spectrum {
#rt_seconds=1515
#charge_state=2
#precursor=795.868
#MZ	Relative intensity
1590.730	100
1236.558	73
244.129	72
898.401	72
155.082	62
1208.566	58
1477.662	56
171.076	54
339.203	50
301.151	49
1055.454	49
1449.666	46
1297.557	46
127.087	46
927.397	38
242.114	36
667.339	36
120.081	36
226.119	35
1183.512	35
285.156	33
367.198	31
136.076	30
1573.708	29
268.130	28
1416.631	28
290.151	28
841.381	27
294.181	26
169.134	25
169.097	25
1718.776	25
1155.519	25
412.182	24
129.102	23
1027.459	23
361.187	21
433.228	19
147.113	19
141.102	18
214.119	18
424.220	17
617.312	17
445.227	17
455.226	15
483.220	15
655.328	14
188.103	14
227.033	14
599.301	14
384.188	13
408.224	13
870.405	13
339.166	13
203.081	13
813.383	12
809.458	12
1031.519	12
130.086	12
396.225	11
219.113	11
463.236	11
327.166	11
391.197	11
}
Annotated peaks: 147.113 = y1, 294.181 = y2, 408.224 = y3, 927.397 = b8, 1055.454 = b9, 1183.512 = b10, 1297.557 = b11, 129.102 = y1-H2O, 130.086 = y1-NH3, 391.197 = y3-NH3, 1027.459 = a9, 1155.519 = a10, 1590.730 = precursor, 120.081 = immonium F, 136.076 = immonium Y
Candidates, best first:
  SGYQRDGYQQNFK - good
Monoisotopic mass: 1589.7223 Da | Bonds covered: 5 of 12 | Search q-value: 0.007 | Protein: Caprin-1 (CAPRIN1, Q14444) | Location: 663-675 | Taxon: Homo sapiens | Neutral mass: 1589.721 Da | Residues whose order the peaks leave open: S1-Y8

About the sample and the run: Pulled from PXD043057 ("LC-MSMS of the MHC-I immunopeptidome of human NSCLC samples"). The sample analysed here came from Homo sapiens. Experimental condition: material: lung tumor tissue; clinical group: non-small cell lung carcinoma; extract: MHC class I immunoprecipitation (W6/32), eluted peptides. Protease: none. MS instrument: orbitrap.